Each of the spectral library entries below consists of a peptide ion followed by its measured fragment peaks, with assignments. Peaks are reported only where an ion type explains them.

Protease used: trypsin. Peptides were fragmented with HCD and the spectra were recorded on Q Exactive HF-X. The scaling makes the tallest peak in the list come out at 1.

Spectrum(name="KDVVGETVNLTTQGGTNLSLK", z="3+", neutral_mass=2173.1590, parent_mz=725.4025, productMz=[101.072, 129.104, 147.115, 200.142, 228.138, 230.117, 343.201, 347.234, 442.272, 450.256, 528.297, 620.340, 628.339, 729.388, 732.433, 789.456, 828.458, 900.490, 917.519, 942.501, 1018.568, 1055.585, 1119.621], height=[0.12, 0.45, 0.23, 0.28, 0.18, 0.12, 0.13, 0.19, 0.17, 0.16, 0.14, 0.14, 0.16, 0.18, 0.29, 1.00, 0.24, 0.28, 0.33, 0.53, 0.51, 0.24, 0.22], ann=["Imm-Q", "y1-H2O", "y1", "NL-CO internal", "NL internal", "TQ internal", "b3", "y3", "b4", "y9-H2O²⁺", "b10²⁺", "b12-H2O²⁺", "b6", "b7", "y7", "y8", "b8", "y9-NH3", "y9", "b9", "y10", "b10", "y11"])
ID confidence: confident

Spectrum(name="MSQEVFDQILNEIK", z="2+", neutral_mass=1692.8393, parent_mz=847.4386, productMz=[101.073, 104.055, 120.083, 129.104, 147.115, 216.101, 228.137, 258.113, 260.200, 329.132, 345.145, 347.143, 357.180, 444.215, 470.266, 476.186, 503.288, 575.255, 616.376, 857.523, 972.546, 1119.618, 1218.687, 1347.737], height=[0.40, 0.24, 0.17, 0.15, 0.25, 0.16, 0.20, 0.20, 0.18, 0.21, 0.22, 0.17, 0.24, 0.15, 0.13, 0.49, 0.35, 0.15, 0.31, 0.14, 0.48, 1.00, 0.36, 0.19], ann=["Imm-Q", "Imm-M", "Imm-F", "y1-H2O", "y1", "SQ internal", "LN internal", "QE internal", "y2", "b3-H2O", "SQE internal", "b3", "QEV internal", "SQEV internal", "DQIL internal", "b4", "y4", "b5", "y5", "y7", "y8", "y9", "y10", "y11"])
ID confidence: confident